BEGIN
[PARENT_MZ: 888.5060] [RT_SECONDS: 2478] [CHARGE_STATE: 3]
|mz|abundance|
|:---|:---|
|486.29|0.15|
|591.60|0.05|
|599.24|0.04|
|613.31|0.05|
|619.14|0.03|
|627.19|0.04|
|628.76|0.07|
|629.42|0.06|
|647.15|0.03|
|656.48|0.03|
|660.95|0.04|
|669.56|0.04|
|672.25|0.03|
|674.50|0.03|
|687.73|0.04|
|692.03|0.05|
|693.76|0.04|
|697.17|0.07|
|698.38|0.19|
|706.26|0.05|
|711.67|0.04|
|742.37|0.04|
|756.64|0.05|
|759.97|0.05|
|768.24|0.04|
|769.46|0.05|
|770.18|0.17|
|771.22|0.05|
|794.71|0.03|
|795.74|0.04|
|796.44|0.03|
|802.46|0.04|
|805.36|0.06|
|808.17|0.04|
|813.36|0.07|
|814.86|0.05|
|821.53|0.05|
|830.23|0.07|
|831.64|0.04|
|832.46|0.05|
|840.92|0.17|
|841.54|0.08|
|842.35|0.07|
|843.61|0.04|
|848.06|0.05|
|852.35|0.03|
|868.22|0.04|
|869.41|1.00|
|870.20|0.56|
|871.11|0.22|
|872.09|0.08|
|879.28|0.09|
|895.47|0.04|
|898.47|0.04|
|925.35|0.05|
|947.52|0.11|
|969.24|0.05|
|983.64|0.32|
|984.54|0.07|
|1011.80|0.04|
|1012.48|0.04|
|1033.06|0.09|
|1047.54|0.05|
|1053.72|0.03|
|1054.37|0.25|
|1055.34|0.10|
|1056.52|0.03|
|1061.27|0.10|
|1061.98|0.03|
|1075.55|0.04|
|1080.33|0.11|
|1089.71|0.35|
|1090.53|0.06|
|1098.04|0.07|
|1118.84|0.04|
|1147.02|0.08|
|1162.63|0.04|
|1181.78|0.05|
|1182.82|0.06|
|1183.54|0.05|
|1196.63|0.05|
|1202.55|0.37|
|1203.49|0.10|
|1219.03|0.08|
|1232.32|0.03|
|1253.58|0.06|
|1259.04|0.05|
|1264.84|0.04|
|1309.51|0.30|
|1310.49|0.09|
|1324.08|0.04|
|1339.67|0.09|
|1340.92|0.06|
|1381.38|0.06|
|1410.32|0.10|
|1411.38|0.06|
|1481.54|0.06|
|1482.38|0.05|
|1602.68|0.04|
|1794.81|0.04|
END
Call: ARAAAESIVPNTTGAAKAIGDVLPELK
Estimated confidence: high
Other possibilities: none
Mods: none; Theoretical neutral mass: 2662.4654 Da; Mass error: +11.6 ppm; Share of listed intensity explained: 47%; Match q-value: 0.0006; Protein match: Glyceraldehyde-3-phosphate dehydrogenase (C8U37_105161, A0A2T5IN64); Location: 199-225; Organism: Trichococcus patagoniensis; Stretches of unproven order: A1-E6, S7-I8, P10-N11, T12-G14, I19-G20, P24-E25
Fragment assignments: 486.29 y4; 599.24 y5; 698.38 y6; 770.18 b8; 771.22 b8 isotope; 805.36 b17(2+); 813.36 y7; 840.92 b18(2+); 869.41 b9; 947.52 y19(2+); 983.64 b21(2+) or y9; 1033.06 b22(2+); 1047.54 y21(2+); 1054.37 y10; 1055.34 y10 isotope; 1080.33 b11; 1089.71 b23(2+); 1202.55 b25(2+); 1253.58 y12; 1259.04 b26(2+); 1339.67 b14; 1410.32 b15; 1411.38 b15 isotope; 1481.54 b16; 1482.38 b16 isotope; 1794.81 y18

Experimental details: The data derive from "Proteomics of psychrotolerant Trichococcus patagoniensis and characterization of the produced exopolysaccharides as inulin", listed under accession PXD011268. The sample was obtained from Trichococcus patagoniensis. Experimental condition: strain: DSM 18806T; material: cells; treatment: growth at 0 °C; extract: French press lysate, in-gel tryptic digest; fraction: gel slice d. Protease for the digest: trypsin. The mass spectrometer used was LTQ Orbitrap, with CID as the fragmentation method. MS2 resolution: low (0.5 m/z tolerance).